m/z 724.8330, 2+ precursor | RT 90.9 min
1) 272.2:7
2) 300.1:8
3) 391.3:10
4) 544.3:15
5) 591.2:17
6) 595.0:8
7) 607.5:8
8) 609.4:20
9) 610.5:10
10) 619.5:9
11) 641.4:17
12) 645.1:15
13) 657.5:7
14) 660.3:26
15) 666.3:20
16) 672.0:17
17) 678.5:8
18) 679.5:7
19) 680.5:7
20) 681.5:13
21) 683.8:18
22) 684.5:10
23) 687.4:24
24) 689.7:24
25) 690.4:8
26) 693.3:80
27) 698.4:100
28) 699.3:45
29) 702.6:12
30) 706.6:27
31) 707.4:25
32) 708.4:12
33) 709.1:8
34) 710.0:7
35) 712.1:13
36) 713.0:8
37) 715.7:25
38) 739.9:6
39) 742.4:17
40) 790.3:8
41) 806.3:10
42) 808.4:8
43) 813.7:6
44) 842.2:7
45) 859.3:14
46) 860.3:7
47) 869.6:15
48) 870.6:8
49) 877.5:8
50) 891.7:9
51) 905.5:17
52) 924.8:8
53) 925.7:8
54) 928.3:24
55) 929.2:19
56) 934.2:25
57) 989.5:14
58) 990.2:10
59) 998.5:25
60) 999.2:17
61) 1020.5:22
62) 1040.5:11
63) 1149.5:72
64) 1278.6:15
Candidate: [Carbamidomethyl]-IEEDYTSYFPK
Probability: 75%
Competing matches: IE[Carbamidomethyl]EDYTSYFPK, probability 5%
Too few site-determining ions to place the modification firmly.
Peak annotations, taking the likeliest candidate: a2 (272.2); b2 (300.1); y3 (391.3); b4 (544.3); y5 (641.4); b5 (707.4); b5 isotope (708.4); precursor-H2O 2+ (715.7); y6 (742.4); b6-H2O (790.3); b6 (808.4); y7 (905.5); y8 (1020.5); b8-H2O (1040.5); y9 (1149.5); y10 (1278.6)

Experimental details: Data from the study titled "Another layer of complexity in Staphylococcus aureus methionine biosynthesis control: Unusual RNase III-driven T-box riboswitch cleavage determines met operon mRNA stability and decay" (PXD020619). Sample organism: Staphylococcus aureus subsp. aureus str. Newman. Sample conditions: strain: Newman; material: cells; medium: chemically defined medium without methionine; treatment: methionine addition after methionine deprivation; dose: 10 mM methionine; time: 240 min after methionine addition; method: Orbitrap Elite, label-free. Proteins were digested with trypsin. Fragmentation: CID. Fragment m/z values are accurate only to about 0.5.